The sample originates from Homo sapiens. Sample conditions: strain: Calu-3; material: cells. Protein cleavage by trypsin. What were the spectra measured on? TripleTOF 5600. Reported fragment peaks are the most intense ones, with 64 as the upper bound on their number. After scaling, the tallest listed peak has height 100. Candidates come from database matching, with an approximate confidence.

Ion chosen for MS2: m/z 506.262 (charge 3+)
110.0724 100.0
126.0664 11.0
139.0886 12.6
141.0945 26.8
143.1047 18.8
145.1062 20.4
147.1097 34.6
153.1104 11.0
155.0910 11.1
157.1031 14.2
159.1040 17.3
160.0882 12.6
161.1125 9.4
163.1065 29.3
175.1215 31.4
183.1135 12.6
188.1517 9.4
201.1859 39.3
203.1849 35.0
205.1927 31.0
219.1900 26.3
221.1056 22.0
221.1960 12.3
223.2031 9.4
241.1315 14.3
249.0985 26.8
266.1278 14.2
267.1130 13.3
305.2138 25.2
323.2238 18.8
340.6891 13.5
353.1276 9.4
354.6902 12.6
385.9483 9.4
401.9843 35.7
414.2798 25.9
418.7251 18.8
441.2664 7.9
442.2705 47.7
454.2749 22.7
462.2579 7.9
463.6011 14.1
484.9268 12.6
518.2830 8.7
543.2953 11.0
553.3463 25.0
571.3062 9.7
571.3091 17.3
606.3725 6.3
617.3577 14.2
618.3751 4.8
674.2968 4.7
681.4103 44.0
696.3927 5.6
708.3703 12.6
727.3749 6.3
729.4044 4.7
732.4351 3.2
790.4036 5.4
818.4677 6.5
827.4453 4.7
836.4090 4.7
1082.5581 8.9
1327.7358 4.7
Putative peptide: [iTRAQ8plex]-HEHQVM[Oxidation]LM[Oxidation]R (probable, 90%)
Modified residues: an iTRAQ 8-plex tag on the N-terminus, oxidation on M6 and oxidation on M8; Backbone bonds with an ion: 5 of 8; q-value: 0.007; Protein: Non-POU domain-containing octamer-binding protein (NONO, Q15233); Residues: 305-313; Species: Homo sapiens; Residues whose order the peaks leave open: V5-M8
Peak assignments: 175.1215 (y1) | 442.2705 (b1) | 571.3091 (b2) | 708.3703 (b3) | 354.6902 (b3 2+) | 418.7251 (b4 2+) | 414.2798 (a1) | 484.9268 (parent-CH4SO 3+) | 110.0724 (imm. H) | 305.2138 (intact tag)